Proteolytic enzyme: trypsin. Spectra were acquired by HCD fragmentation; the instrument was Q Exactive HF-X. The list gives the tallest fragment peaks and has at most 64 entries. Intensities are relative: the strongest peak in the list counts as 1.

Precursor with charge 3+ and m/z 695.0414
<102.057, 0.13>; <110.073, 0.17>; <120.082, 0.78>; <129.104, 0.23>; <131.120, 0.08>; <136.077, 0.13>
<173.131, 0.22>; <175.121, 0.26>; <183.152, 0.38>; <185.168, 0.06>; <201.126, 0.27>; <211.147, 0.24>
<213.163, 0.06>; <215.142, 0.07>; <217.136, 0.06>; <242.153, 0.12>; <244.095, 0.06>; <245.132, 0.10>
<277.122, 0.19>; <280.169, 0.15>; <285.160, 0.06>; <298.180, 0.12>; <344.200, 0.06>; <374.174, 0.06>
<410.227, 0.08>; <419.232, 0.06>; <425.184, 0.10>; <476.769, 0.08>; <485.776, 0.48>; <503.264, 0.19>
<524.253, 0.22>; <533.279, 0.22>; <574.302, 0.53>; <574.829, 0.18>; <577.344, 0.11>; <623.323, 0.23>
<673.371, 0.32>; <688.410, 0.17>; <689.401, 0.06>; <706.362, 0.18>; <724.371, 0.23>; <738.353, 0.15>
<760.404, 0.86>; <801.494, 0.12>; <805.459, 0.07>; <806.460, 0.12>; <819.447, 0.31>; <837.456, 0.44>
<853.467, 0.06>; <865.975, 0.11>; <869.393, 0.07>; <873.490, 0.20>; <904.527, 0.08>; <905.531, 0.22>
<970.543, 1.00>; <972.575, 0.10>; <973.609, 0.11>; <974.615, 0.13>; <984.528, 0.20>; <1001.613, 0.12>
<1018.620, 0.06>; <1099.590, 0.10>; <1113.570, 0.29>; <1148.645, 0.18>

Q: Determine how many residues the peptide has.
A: It contains 19 residues.

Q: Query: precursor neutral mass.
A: 2082.102 Da = 3 × (m/z − 1.00728).

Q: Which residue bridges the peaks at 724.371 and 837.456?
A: The match is leucine or isoleucine (L/I): gap 113.085, residue mass 113.084.

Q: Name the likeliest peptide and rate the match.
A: {"TGHEVVTLFEPLSVANVDR": "almost certain"}

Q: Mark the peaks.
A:
imm E: 102.057
imm H: 110.073
imm F: 120.082
internal VT-CO: 173.131
y1: 175.121
internal PL-CO: 183.152
internal VT: 201.126
internal PL: 211.147
internal TL: 215.142
internal FE: 277.122
internal PLS-H2O: 280.169
internal VAN: 285.160
internal PLS: 298.180
internal FEP: 374.174
b8-H2O++: 410.227
b8++: 419.232
b4: 425.184
y9-H2O++: 476.769
y9++: 485.776
y4: 503.264
b5: 524.253
y5: 574.302
b6: 623.323
y6: 673.371
b7-H2O: 706.362
b7: 724.371
y7: 760.404
b8-H2O: 819.447
b8: 837.456
y8: 873.490
y9: 970.543
b9: 984.528
y10: 1099.590
b10: 1113.570